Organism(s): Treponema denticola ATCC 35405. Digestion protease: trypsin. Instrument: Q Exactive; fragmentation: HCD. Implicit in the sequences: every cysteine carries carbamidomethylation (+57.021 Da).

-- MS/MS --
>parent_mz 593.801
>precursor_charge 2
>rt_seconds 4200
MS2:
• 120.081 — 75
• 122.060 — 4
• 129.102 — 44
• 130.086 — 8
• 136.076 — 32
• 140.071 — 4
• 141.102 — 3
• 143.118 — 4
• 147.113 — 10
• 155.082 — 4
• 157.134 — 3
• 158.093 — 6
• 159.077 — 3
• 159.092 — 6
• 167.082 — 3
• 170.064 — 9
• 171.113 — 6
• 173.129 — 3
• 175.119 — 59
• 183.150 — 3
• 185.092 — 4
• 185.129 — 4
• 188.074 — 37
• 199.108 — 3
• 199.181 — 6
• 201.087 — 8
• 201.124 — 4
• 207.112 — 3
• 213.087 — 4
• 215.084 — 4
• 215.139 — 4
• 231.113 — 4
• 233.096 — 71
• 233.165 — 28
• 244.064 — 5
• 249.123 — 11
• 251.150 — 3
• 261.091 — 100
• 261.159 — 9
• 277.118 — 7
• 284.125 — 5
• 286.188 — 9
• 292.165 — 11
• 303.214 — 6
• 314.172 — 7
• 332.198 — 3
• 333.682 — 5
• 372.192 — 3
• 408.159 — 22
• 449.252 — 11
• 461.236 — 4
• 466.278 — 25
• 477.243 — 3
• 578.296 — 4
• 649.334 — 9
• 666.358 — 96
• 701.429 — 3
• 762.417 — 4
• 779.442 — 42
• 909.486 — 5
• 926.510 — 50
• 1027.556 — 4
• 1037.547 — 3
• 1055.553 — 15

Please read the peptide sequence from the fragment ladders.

Precursor: m/z 593.801; charge: 2+; neutral mass: 1185.587 Da.

y-ion ladder, read starting at the C-terminus, from H2O plus a proton (19.018):
y1 175.119: +156.101 = R
y2 303.214: +128.095 = K
y3 466.278: +163.064 = Y
y5 666.358: +200.080 = possibly A + E
y6 779.442: +113.084 = L/I
y7 926.510: +147.068 = F
y8 1055.553: +129.043 = E
Subtracting the last y ion from MH+: 131.04 = M

b ladder, starting at 1.007 for a proton, read from the N-terminus:
b2 261.091: +260.084 = possibly E + M
b3 408.159: +147.068 = F

That gives MEFL<gap 200.080>YKR; these steps do not settle the rest. L is written for L/I.

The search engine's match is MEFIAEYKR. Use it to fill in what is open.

- AE: calculated 200.080, observed 200.080
Peptide mass: 1185.585 Da (calculated).

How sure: 0.99
Marked peaks:
* 261.091 = b2
* 666.358 = y5
* 120.081 = imm F
* 233.096 = a2
* 175.119 = y1
* 926.510 = y7
* 779.442 = y6
* 136.076 = imm Y
* 233.165 = int FI-CO
* 466.278 = y3
* 408.159 = b3
* 1055.553 = y8
* 449.252 = y3-NH3
* 249.123 = int EF-CO
* 292.165 = int YK
* 286.188 = y2-NH3
* 261.159 = int FI
* 649.334 = y5-NH3
* 201.087 = int AE
* 277.118 = int EF
* 314.172 = int IAE
* 158.093 = y1-NH3
* 303.214 = y2
* 909.486 = y7-NH3
* 333.682 = y5²⁺
* 461.236 = int EFIA
* 185.129 = int IA
* 762.417 = y6-NH3
* 578.296 = y4-NH3
* 157.134 = int IA-CO
* 332.198 = int FIA
* 1037.547 = y8-H2O